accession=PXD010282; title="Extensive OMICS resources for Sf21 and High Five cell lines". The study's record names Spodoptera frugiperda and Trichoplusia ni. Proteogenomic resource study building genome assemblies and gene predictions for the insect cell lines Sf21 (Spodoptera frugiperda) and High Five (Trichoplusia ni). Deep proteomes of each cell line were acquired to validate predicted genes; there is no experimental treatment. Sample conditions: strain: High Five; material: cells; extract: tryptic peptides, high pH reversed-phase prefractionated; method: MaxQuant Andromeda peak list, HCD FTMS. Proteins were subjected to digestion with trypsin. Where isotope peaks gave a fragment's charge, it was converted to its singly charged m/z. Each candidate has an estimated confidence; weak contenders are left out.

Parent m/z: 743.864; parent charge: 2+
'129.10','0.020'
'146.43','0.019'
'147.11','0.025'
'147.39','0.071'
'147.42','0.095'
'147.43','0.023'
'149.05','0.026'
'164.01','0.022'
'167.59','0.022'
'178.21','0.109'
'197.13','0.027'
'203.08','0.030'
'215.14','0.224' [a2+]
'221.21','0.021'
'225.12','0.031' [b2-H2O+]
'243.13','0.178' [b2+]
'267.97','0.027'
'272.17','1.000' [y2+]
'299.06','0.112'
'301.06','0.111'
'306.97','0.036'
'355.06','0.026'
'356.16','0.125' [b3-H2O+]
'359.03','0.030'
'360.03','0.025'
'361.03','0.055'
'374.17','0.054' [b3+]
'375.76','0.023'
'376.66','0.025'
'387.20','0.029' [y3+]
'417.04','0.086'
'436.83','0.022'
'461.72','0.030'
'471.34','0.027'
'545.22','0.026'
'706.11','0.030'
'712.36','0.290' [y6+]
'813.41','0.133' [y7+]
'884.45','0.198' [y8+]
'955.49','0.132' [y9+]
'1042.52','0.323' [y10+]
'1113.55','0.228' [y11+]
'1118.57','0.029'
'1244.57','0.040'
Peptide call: EIMASAATPLDDPR
Reliability: 99%
Other possibilities: none in contention
Modified residues: none
Theoretical neutral mass: 1485.7133 Da
Intensity explained: 70%
Backbone bonds with an ion: 9 of 13
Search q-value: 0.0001
From protein: Uncharacterized protein LOC113495061 isoform X1 (LOC113495061, A0A7E5VME9)
Protein's organism: Trichoplusia ni
Precursor neutral mass: 1485.713 Da